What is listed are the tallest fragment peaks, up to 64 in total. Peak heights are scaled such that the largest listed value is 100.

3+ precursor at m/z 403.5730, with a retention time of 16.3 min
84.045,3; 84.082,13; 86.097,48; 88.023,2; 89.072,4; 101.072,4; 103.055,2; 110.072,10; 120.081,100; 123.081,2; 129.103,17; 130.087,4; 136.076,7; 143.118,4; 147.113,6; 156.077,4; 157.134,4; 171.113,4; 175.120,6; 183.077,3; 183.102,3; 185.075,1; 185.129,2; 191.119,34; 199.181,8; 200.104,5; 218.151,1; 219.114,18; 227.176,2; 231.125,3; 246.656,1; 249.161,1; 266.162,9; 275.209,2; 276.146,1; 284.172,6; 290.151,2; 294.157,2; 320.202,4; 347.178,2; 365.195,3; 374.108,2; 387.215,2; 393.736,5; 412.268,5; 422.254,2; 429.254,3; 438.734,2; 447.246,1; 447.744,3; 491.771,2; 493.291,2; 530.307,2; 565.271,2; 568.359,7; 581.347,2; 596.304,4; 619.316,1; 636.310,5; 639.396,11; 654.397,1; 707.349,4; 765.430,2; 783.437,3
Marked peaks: E-H2O immonium at 84.045, K-NH3 immonium at 84.082, L/I immonium at 86.097, Q immonium at 101.072, H immonium at 110.072, y(1)-H2O+ at 129.103, y(1)-NH3+ at 130.087, y(1)+ at 147.113, a(2)+ at 199.181, b(2)+ at 227.176, y(2)-H2O+ at 266.162, y(2)+ at 284.172, y(3)+ at 412.268, y(7)-H2O++ at 447.246, y(7)-NH3++ at 447.744, y(8)++ at 491.771, y(5)+ at 654.397, y(6)-H2O+ at 765.430, y(6)+ at 783.437
Candidates, best first:
1. ILAQEELKHK | 0.99
Modifications: none; Molecular formula: C54H93N15O16; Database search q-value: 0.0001; Neutral mass: 1207.697 Da

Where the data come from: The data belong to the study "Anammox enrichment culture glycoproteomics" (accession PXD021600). Species in the dataset: Candidatus Kuenenia stuttgartensis and Candidatus Brocadia sapporoensis. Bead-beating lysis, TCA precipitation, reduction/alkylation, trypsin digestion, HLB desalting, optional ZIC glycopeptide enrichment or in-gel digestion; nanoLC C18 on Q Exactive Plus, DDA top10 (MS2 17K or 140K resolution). Recorded for this sample: material: enrichment culture biomass. Digestion of the proteins employed trypsin. For these spectra the fragmentation method was HCD.